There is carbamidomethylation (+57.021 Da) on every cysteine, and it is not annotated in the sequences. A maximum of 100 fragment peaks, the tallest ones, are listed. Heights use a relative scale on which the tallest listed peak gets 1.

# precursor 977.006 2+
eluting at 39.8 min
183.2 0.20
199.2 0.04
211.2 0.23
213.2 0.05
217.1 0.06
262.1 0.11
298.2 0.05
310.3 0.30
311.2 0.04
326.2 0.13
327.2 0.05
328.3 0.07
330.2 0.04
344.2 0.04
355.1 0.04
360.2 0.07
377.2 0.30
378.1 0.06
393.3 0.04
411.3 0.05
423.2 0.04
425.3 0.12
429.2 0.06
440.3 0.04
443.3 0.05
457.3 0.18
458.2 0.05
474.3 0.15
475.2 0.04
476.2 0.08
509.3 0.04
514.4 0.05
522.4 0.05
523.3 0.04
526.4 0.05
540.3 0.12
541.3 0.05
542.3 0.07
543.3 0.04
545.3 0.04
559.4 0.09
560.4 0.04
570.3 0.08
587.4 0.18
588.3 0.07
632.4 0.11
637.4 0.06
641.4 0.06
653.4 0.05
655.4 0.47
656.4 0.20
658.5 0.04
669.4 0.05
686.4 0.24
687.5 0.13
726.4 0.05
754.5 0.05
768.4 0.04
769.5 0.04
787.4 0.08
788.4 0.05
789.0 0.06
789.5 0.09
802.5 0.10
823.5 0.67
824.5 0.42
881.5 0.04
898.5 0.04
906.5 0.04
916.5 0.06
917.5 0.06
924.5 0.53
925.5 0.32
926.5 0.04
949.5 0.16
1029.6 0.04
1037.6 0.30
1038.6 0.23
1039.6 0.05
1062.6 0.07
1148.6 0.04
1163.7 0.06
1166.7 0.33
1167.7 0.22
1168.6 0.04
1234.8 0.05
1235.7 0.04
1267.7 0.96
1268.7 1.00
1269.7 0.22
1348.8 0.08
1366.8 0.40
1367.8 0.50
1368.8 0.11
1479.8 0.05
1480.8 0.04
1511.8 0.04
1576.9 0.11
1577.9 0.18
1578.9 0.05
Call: FNDPIVTEITPAPTFYK 99%
Theoretical neutral mass: 1951.9931 Da
Matched intensity: 64%
Bond coverage: 12 of 16
From protein: Peptide methionine sulfoxide reductase MsrA (msrA, A9A3F9)
Position in protein: 120-136
Precursor neutral mass: 1951.997 Da
Residues the ladder does not order: F1-N2, P13-F15, Y16-K17
Ion assignments: [(1267.7, "y_11"), (823.5, "y_7"), (924.5, "y_8"), (1367.8, "a_13"), (655.4, "y_5"), (824.5, "y_7 isotope"), (1366.8, "y_12"), (1166.7, "y_10"), (925.5, "y_8 isotope"), (1037.6, "y_9"), (377.2, "b_3"), (310.3, "y_2"), (686.4, "b_6"), (1038.6, "y_9 isotope"), (1167.7, "y_10 isotope"), (656.4, "y_5 isotope"), (457.3, "y_3 or b_4-NH3"), (587.4, "b_5"), (474.3, "b_4"), (687.5, "b_6 isotope"), (540.3, "y_4-H2O"), (262.1, "b_2"), (1576.9, "y_14"), (559.4, "a_5"), (1348.8, "y_12-H2O"), (787.4, "b_7"), (570.3, "b_5-NH3"), (588.3, "b_5 isotope"), (360.2, "b_3-NH3"), (916.5, "b_8"), (378.1, "b_3 isotope"), (789.0, "y_14++"), (637.4, "y_5-H2O"), (669.4, "b_6-NH3"), (726.4, "y_6"), (788.4, "b_7 isotope"), (475.2, "b_4 isotope"), (440.3, "y_3-NH3"), (658.5, "a_6"), (906.5, "y_8-H2O"), (1148.6, "y_10-H2O"), (898.5, "b_8-H2O"), (769.5, "b_7-H2O"), (1029.6, "b_9")]

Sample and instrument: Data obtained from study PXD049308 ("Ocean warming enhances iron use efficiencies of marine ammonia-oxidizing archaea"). This sample is of Nitrosopumilus maritimus SCM1 origin. Recorded for this sample: strain: SCM1; material: whole cells; medium: trace metal clean medium with 1 mM ammonia. The proteins had been digested by trypsin. Mass spectrometer used: Orbitrap Fusion. Expect fragment mass errors of up to 0.5 m/z.